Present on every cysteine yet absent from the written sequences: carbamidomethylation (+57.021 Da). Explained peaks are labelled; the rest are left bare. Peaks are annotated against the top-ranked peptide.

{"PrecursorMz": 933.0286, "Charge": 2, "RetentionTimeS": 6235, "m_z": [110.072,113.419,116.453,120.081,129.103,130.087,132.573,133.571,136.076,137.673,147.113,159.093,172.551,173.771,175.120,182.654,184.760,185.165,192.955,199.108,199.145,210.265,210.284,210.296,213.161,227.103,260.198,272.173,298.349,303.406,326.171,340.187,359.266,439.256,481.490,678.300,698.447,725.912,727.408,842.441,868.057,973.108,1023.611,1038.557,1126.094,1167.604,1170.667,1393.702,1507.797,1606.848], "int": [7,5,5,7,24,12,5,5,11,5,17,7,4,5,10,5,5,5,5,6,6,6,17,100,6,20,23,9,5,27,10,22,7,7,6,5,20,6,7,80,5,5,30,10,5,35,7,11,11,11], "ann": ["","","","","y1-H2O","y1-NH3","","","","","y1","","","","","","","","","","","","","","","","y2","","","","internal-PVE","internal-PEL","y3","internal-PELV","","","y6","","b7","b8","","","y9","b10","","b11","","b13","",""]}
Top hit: TREAAVVDPVEPELVIK [0.99]
Elemental formula: C83H141N21O27
Monoisotopic mass: 1864.0306 Da
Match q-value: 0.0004

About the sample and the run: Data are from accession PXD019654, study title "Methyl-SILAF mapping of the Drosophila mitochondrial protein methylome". The analysed material came from Drosophila melanogaster. Proteolysis was carried out with trypsin. The technique used to fragment the peptides was HCD.